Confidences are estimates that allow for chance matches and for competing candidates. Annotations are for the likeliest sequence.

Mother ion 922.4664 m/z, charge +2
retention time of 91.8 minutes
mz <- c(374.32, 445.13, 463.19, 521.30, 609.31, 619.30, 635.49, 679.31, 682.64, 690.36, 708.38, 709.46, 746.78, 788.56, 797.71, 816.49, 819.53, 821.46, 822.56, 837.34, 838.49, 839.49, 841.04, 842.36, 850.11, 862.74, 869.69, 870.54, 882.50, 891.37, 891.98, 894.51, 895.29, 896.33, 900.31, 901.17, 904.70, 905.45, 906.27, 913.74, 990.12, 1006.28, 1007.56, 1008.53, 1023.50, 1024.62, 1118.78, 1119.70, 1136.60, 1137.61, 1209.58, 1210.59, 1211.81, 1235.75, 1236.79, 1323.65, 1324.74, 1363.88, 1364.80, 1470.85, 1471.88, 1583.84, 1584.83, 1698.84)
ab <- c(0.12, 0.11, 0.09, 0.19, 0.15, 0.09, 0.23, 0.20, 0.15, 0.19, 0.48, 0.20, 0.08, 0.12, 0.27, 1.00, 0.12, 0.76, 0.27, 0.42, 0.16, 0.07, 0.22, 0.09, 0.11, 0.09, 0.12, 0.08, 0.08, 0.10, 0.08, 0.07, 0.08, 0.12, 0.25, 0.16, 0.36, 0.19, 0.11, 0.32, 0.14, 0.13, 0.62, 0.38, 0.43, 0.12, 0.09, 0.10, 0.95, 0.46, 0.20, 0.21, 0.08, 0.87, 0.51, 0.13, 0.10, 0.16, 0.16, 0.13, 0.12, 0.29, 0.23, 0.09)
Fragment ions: y3 (374.32) | b4-H2O (463.19) | y4 (521.30) | b5 (609.31) | y5 (635.49) | y11²⁺ (682.64) | b6-H2O (690.36) | b6 (708.38) | b6+i (709.46) | y12²⁺ (746.78) | y13-H2O²⁺ (788.56) | y13²⁺ (797.71) | y6 (821.46) | y6+i (822.56) | b7 (837.34) | b7+i (838.49) | prec-H2O²⁺ (913.74) | y8 (1007.56) | y8+i (1008.53) | b9 (1023.50) | b9+i (1024.62) | y9 (1136.60) | y9+i (1137.61) | b10 (1209.58) | y10 (1235.75) | y10+i (1236.79) | b11 (1323.65) | b11+i (1324.74) | y11 (1363.88) | y11+i (1364.80) | b12 (1470.85) | b12+i (1471.88) | b13 (1583.84) | b13+i (1584.83)
Proposed sequence: YSTEKVESVWNFINK, probability 99%
Mods: none
Elemental formula: C85H126N20O26
Monoisotopic mass: 1842.9152 Da
Precursor error: +1.6 ppm
Explained intensity: 68%
Bond coverage: 11 of 14
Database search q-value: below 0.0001
Protein match: Valine--tRNA ligase (valS, A6QHJ8)
Location: 559-573
Observed mass: 1842.918 Da

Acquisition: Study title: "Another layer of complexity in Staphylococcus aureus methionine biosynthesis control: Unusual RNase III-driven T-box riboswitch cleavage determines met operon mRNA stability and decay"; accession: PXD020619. The sample originates from Staphylococcus aureus subsp. aureus str. Newman. The study examines how a T-box riboswitch and RNase III/RNase J-mediated RNA decay control the methionine biosynthesis operon metICFE-mdh in Staphylococcus aureus. For proteomics, bacteria grown in chemically defined medium without methionine were given methionine and sampled over time, both for label-free protein quantification and for protein half-life determination by a SILAC-style heavy/light arginine and lysine medium switch. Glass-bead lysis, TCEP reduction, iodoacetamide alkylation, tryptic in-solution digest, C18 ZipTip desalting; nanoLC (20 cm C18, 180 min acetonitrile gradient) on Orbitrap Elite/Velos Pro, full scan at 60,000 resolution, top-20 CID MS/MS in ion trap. Conditions of this sample: strain: Newman; material: cells; medium: chemically defined medium without methionine; treatment: methionine addition after methionine deprivation; dose: 10 mM methionine; time: 240 min after methionine addition; method: Orbitrap Elite, label-free. Proteins were digested with trypsin. Fragmented by CID. Fragments were measured at unit resolution, so match them within 0.5 m/z.